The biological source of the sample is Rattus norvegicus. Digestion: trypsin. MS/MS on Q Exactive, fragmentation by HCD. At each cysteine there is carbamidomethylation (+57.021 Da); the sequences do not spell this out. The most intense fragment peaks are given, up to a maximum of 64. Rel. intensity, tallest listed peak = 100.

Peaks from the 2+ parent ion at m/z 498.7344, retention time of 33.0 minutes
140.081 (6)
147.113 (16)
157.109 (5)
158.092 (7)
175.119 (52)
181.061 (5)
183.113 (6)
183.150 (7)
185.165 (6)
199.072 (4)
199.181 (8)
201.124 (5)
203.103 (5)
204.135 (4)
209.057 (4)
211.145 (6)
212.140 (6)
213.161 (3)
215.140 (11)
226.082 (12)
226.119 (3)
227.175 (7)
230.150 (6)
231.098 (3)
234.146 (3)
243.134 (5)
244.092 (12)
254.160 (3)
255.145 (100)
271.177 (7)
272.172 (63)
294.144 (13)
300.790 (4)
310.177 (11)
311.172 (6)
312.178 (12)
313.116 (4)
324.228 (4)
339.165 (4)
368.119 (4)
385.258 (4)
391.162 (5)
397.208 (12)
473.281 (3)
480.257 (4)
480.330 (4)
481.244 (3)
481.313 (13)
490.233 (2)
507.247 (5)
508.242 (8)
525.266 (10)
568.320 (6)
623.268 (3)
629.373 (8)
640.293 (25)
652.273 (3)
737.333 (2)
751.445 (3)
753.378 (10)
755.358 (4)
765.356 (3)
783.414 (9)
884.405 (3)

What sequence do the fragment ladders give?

The precursor at m/z 498.7344, charge 2+, has a neutral mass of 995.454 Da.

Reading the y ions from the C-terminus, with water plus a proton (19.018) as the start:
y1 147.113: +128.095 = K
y2 310.177: +163.064 = Y
y3 397.208: +87.031 = S
y4 525.266: +128.058 = Q
y5 640.293: +115.027 = D
y6 753.378: +113.085 = L/I
Interval from the last y ion to the full peptide (MH+): 243.08 = possibly D + Q, or E + N, or G + W (order not shown)

What the steps support is (243.08 Da)LDQSYK; they leave the rest open. Mass does not tell L from I, so L stands for either.

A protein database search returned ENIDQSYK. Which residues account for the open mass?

EN accounts for the 243.08 gap (calc. 243.086).
Calculated mass 995.456 Da; observed 995.454 Da.

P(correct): 99%
Peak annotations: 147.113 y1, 310.177 y2, 397.208 y3, 525.266 y4, 640.293 y5, 753.378 y6, 244.092 b2, 508.242 y4-NH3, 623.268 y5-NH3, 226.082 b2-H2O, 339.165 b3-H2O